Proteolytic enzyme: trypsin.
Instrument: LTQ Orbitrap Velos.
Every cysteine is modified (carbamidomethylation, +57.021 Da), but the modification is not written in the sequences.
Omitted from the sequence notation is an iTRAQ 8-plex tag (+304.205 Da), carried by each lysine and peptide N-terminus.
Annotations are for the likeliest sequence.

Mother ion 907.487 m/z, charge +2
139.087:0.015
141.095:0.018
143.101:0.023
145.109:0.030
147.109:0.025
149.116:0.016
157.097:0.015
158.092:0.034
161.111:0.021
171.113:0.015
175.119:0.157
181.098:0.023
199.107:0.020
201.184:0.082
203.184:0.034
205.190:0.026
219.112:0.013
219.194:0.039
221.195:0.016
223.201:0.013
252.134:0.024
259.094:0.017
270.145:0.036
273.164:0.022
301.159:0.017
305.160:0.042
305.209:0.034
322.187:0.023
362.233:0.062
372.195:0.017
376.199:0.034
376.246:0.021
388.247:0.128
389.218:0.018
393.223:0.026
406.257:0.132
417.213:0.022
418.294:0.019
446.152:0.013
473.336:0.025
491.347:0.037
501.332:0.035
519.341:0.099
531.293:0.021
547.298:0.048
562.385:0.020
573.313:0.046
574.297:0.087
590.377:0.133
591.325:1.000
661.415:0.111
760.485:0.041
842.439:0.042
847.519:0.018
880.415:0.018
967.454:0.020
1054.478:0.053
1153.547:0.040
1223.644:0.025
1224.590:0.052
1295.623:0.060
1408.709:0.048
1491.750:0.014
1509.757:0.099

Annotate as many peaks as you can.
{"158.092": "y1-NH3", "171.113": "internal-AV", "175.119": "y1", "181.098": "internal-PT-H2O", "199.107": "internal-PT", "219.112": "internal-AF", "252.134": "internal-PTA-H2O", "270.145": "internal-PTA", "305.160": "y2-NH3", "322.187": "y2", "376.199": "y3-NH3", "393.223": "y3", "406.257": "b1", "417.213": "internal-PTAF", "491.347": "a2", "501.332": "b2-H2O", "519.341": "b2", "562.385": "a3", "573.313": "y5-H2O", "574.297": "y5-NH3", "590.377": "b3", "591.325": "y5", "661.415": "b4", "760.485": "b5", "847.519": "b6", "880.415": "y8", "967.454": "y9", "1054.478": "y10", "1153.547": "y11", "1223.644": "b10", "1224.590": "y12", "1295.623": "y13", "1408.709": "y14"}

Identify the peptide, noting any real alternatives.
TLAAVSSSSDPTAFR 99%

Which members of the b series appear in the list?
b1, b2, b3, b4, b5, b6 and b10.

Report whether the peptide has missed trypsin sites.
It has none.

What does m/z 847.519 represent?
At m/z 847.519 the ion is b6, which denotes the first 6 residues (TLAAVS), charge 1+.